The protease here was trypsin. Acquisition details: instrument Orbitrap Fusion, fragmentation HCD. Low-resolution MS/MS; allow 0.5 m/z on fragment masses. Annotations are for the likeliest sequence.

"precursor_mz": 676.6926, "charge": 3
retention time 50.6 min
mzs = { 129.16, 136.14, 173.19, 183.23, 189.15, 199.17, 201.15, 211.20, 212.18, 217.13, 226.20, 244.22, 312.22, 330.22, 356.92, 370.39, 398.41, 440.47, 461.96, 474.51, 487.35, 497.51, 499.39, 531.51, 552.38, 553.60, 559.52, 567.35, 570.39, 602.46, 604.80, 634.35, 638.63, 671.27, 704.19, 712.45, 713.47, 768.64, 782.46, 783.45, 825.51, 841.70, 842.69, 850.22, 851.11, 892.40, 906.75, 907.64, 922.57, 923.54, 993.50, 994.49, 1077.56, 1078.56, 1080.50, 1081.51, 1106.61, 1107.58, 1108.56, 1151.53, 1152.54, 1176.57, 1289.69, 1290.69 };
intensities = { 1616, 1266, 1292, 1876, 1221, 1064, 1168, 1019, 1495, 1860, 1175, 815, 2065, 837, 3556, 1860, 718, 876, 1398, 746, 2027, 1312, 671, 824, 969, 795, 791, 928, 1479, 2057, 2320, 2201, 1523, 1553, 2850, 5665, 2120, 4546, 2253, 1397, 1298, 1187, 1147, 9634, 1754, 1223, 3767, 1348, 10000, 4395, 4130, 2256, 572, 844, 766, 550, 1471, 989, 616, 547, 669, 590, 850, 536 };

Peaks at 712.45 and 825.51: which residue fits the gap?
Spacing 113.06 -> leucine or isoleucine (L/I), residue mass 113.08.

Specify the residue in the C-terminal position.
R, arginine.

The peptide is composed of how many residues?
18 amino acid residues.

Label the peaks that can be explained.
y2-H2O or y4++	244.22
y6++	356.92
b3	398.41
b8++	440.47
y8++	461.96
y4	487.35
b9++	497.51
b4	499.39
b5-H2O	552.38
b5	570.39
b11++	602.46
y6	712.45
y6 isotope	713.47
b7	782.46
b7 isotope	783.45
y7	825.51
y8	922.57
y8 isotope	923.54
b9	993.50
b9 isotope	994.49
b10	1106.61
b10 isotope	1107.58

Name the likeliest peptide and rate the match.
IFHTAPDPNIPLPQPQSR (99%)